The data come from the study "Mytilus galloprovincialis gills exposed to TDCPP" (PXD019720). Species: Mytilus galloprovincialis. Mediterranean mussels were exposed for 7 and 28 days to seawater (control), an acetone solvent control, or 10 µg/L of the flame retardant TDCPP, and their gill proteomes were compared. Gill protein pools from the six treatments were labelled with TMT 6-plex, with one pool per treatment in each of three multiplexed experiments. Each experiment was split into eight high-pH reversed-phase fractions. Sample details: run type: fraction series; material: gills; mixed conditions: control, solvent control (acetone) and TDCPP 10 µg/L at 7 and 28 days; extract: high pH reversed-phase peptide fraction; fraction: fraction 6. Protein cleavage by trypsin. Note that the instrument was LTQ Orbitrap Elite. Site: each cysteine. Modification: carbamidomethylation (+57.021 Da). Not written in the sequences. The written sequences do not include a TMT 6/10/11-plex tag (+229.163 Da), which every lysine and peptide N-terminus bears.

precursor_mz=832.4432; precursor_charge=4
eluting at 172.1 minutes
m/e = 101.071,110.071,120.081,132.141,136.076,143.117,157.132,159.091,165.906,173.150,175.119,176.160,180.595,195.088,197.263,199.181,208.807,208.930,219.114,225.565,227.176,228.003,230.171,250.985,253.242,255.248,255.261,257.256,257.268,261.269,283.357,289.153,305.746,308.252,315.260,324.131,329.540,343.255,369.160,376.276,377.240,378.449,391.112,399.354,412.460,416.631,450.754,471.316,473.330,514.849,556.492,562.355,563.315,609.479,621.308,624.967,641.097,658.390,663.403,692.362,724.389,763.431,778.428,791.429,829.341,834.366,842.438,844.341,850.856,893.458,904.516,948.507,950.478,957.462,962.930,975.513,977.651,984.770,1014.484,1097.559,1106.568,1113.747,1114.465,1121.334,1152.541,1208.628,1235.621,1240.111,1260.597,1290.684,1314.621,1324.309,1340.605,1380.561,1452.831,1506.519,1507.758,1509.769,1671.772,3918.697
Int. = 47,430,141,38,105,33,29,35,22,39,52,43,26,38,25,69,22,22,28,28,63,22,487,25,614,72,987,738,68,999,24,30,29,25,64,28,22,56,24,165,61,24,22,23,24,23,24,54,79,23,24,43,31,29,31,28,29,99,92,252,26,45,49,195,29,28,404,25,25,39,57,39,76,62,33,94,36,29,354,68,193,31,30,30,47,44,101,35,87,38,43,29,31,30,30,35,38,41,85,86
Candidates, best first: {"IQNQFDKDFKDYFGDDTWK": "90%"}
Modified residues: only the fixed ones | Elemental formula: C143[13C]16H232N30[15N]4O43 | Monoisotopic mass: 3325.7431 Da | Mass error: +0.2 ppm | Share of listed intensity explained: 18% | Bond coverage: 11 of 18 | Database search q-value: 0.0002 | Protein match: VWFD domain-containing protein (MGAL_10B075027, A0A8B6DL53) | Species: Mytilus galloprovincialis | Measured neutral mass: 3325.744 Da | Order taken from the database: N3-D6, K7-D11
Peak labels:
y1: 376.28
y2: 562.36
y3: 663.40
y4: 778.43
y5: 893.46
y6: 950.48
y7: 1097.56
y8: 1260.60
b1: 343.26
b2: 471.32
b6: 975.51
a1: 315.26
immonium Q: 101.07
immonium F: 120.08
immonium Y: 136.08
immonium W: 159.09
tag ion: 230.17